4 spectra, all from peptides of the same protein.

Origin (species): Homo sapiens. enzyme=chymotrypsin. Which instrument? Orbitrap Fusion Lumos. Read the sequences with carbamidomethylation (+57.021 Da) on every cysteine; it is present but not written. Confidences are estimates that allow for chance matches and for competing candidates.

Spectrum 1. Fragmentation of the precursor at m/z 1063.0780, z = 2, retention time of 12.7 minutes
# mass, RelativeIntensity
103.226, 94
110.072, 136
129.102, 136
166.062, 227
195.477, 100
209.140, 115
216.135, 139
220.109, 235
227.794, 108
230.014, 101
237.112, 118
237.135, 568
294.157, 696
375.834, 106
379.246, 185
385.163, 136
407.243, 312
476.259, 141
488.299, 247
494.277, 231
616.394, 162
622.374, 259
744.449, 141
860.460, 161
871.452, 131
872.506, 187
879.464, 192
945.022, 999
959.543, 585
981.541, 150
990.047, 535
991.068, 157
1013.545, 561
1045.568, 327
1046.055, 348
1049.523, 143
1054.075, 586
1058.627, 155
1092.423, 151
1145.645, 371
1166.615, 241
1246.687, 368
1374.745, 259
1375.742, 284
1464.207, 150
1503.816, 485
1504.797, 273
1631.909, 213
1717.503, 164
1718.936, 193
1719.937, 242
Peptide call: VHGLSKEQTSVSGAQKGRKQ
Posterior probability: 99%
Identified fragments:
* 488.30 = y4
* 616.39 = y5
* 744.45 = y6
* 872.51 = y8
* 959.54 = y9
* 1058.63 = y10
* 1145.65 = y11
* 1246.69 = y12
* 1374.75 = y13
* 1503.82 = y14
* 1631.91 = y15
* 1718.94 = y16
* 945.02 = y18^2
* 1013.55 = y19^2
* 237.14 = b2
* 294.16 = b3
* 407.24 = b4
* 494.28 = b5
* 622.37 = b6
* 879.46 = b8
* 1166.62 = b11
* 990.05 = b19^2
* 476.26 = b5-H2O
* 1049.52 = b10-H2O
* 981.54 = b19-NH3^2
* 209.14 = a2
* 379.25 = a4
* 1054.08 = parent-H2O^2
* 216.14 = SK internal
* 110.07 = immonium H
* 1375.74 = y13 isotope
* 1504.80 = y14 isotope
* 1719.94 = y16 isotope

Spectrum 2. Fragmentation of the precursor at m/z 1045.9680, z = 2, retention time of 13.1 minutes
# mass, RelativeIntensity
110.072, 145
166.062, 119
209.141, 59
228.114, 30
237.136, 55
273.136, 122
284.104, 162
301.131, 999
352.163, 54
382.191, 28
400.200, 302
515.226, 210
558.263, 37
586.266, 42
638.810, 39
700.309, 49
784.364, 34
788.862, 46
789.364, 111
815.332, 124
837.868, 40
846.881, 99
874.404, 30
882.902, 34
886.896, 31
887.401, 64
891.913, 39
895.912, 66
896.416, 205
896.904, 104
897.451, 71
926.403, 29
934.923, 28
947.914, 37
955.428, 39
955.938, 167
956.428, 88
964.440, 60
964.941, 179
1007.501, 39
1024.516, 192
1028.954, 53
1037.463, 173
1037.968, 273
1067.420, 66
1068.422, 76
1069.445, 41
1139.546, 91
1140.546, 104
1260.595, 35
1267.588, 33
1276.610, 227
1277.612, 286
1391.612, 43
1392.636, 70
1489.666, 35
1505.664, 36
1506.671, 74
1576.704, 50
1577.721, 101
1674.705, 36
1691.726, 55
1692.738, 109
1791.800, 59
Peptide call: YHVDANDHDQSRKSQQY
Posterior probability: 99%
Identified fragments:
* 1024.52 = y8
* 1139.55 = y9
* 1276.61 = y10
* 638.81 = y10^2
* 1391.61 = y11
* 1505.66 = y12
* 1576.70 = y13
* 788.86 = y13^2
* 1691.73 = y14
* 895.91 = y15^2
* 964.44 = y16^2
* 301.13 = b2
* 400.20 = b3
* 515.23 = b4
* 586.27 = b5
* 700.31 = b6
* 815.33 = b7
* 1067.42 = b9
* 955.43 = b16^2
* 1007.50 = y8-NH3
* 1674.71 = y14-NH3
* 837.87 = y14-NH3^2
* 886.90 = y15-H2O^2
* 887.40 = y15-NH3^2
* 955.94 = y16-NH3^2
* 382.19 = b3-H2O
* 882.90 = b15-NH3^2
* 273.14 = a2
* 558.26 = a5
* 1037.46 = parent-NH3^2
* 209.14 = HV-CO internal
* 237.14 = HV internal
* 352.16 = HVD internal
* 110.07 = immonium H
* 956.43 = y16-NH3^2 isotope
* 1037.97 = parent-NH3^2 isotope
* 1068.42 = b9 isotope
* 1140.55 = y9 isotope
* 1277.61 = y10 isotope
* 1392.64 = y11 isotope
* 1692.74 = y14 isotope

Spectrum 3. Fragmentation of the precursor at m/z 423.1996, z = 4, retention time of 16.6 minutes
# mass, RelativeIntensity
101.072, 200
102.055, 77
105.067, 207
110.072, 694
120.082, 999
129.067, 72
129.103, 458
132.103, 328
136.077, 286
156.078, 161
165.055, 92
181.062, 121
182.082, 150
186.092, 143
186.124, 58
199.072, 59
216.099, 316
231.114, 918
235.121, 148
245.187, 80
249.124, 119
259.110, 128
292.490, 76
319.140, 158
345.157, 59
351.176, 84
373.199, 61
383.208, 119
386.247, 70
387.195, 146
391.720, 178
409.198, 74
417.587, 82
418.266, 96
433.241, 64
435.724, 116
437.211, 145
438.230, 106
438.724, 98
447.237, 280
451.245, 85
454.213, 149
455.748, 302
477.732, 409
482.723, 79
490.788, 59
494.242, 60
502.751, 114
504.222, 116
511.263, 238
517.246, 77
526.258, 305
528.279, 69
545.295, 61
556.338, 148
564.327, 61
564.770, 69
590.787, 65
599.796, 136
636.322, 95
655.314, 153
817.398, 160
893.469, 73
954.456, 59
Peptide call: EFSQFPHGQKGQHY
Posterior probability: 99%
Identified fragments:
* 182.08 = y1
* 319.14 = y2
* 504.22 = y4
* 817.40 = y7
* 409.20 = y7^2
* 954.46 = y8
* 477.73 = y8^2
* 526.26 = y9^2
* 351.18 = y9^3
* 599.80 = y10^2
* 655.31 = y11-NH3^2
* 259.11 = b2-H2O
* 102.06 = a1
* 249.12 = a2
* 451.25 = HGQK internal
* 101.07 = immonium Q
* 110.07 = immonium H
* 120.08 = immonium F
* 136.08 = immonium Y

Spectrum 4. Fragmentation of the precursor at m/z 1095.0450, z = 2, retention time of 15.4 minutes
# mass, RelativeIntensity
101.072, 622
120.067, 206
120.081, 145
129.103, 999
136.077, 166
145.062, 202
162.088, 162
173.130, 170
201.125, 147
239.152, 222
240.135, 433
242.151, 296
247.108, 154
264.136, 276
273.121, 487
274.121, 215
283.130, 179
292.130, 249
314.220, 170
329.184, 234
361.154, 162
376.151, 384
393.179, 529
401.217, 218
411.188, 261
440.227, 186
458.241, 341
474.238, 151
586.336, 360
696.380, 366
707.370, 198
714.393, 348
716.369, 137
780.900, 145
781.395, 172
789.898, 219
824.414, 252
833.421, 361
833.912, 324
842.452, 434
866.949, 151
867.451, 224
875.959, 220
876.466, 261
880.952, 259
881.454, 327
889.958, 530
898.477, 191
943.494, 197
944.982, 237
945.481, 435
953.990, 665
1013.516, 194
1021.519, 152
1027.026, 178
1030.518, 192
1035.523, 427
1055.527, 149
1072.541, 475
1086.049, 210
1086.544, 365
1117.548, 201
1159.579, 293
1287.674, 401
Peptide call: SGQKGKQQTESKGSFSIQYT
Posterior probability: 99%
Identified fragments:
* 120.07 = y1
* 283.13 = y2
* 411.19 = y3
* 1030.52 = y9
* 1117.55 = y10
* 145.06 = b2
* 273.12 = b3
* 401.22 = b4
* 458.24 = b5
* 586.34 = b6
* 714.39 = b7
* 842.45 = b8
* 943.49 = b9
* 1072.54 = b10
* 1159.58 = b11
* 1287.67 = b12
* 716.37 = b14^2
* 789.90 = b15^2
* 833.42 = b16^2
* 889.96 = b17^2
* 953.99 = b18^2
* 1035.52 = b19^2
* 393.18 = y3-H2O
* 1013.52 = y9-NH3
* 440.23 = b5-H2O
* 696.38 = b7-H2O
* 1055.53 = b10-NH3
* 707.37 = b14-H2O^2
* 780.90 = b15-H2O^2
* 781.40 = b15-NH3^2
* 880.95 = b17-H2O^2
* 881.45 = b17-NH3^2
* 944.98 = b18-H2O^2
* 945.48 = b18-NH3^2
* 1086.05 = parent-H2O^2
* 1086.54 = parent-NH3^2
* 173.13 = SI-CO internal
* 201.13 = SI internal
* 242.15 = IQ internal
* 264.14 = QY-CO internal
* 292.13 = QY internal
* 314.22 = KGK internal
* 329.18 = SIQ internal
* 101.07 = immonium Q
* 120.08 = immonium F
* 136.08 = immonium Y
* 274.12 = b3 isotope
* 833.91 = b16^2 isotope

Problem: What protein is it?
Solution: Semenogelin-1 (SEMG1, P04279).

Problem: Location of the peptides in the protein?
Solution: EFSQFPHGQKGQHY (35-48), SGQKGKQQTESKGSFSIQYT (49-68), YHVDANDHDQSRKSQQY (69-85), VHGLSKEQTSVSGAQKGRKQ (168-187).

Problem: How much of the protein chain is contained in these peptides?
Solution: 71 of 462 residues covered (15%).